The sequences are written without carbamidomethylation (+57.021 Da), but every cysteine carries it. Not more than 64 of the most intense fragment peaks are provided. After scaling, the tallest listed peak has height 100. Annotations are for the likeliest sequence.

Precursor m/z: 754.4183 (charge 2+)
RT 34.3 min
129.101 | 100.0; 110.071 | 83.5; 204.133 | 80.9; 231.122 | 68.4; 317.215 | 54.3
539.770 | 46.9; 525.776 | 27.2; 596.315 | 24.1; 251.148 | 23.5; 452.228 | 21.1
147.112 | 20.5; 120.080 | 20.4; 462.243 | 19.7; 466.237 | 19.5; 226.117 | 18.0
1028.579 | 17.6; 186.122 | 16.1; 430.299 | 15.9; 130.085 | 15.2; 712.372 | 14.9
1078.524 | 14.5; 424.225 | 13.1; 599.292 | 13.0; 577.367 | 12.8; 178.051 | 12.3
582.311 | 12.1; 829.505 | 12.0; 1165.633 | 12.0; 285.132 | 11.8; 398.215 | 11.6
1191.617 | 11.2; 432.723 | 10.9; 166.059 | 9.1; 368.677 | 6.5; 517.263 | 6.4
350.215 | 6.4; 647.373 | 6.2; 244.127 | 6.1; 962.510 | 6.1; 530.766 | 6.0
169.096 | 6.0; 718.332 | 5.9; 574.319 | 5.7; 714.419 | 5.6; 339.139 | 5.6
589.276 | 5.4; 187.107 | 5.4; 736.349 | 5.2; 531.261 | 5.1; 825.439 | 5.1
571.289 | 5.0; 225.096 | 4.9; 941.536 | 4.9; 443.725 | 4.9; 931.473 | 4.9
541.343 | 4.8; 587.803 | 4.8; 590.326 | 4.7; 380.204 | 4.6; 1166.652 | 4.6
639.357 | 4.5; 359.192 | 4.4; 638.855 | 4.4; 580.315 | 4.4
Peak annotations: 147.112: y1 +K | 204.133: y2 +G | 317.215: y3 +I | 430.299: y4 +I | 577.367: y5 +F | 714.419: y6 +H | 1028.579: y9 +SNL | 1165.633: y10 +H | 647.373: y11²⁺ +K | 931.473: b8 | 466.237: b8²⁺ | 1078.524: b9 +F | 539.770: b9²⁺ | 1191.617: b10 +I | 596.315: b10²⁺ | 129.101: y1-H2O | 130.085: y1-NH3 | 186.122: y2-H2O | 574.319: y10-H2O²⁺ | 638.855: y11-NH3²⁺ | 462.243: b4-H2O | 530.766: b9-H2O²⁺ | 531.261: b9-NH3²⁺ | 587.803: b10-NH3²⁺ | 187.107: a2 | 225.096: internal-HS | 244.127: internal-DK | 251.148: internal-LH | 285.132: internal-HF | 339.139: internal-HSN | 398.215: internal-LHF | 110.071: immonium H | 120.080: immonium F | 639.357: y11-NH3²⁺ 13C
Suggested sequence: VDKHSNLHFIIGK, very strong
Precursor mass error: -5.7 ppm; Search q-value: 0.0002; Organism: Streptomyces coelicolor; Precursor neutral mass: 1506.822 Da; Order taken from the database: V1-D2, S5-L7

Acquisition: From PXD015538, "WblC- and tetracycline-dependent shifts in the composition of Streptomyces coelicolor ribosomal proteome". The sample analysed here came from Streptomyces coelicolor A3(2). Sample conditions: strain: A3(2); material: 70S ribosome fraction; genotype: wild type; treatment: untreated. Digestion: trypsin. For these measurements the instrument was Q Exactive and fragmentation was done by HCD.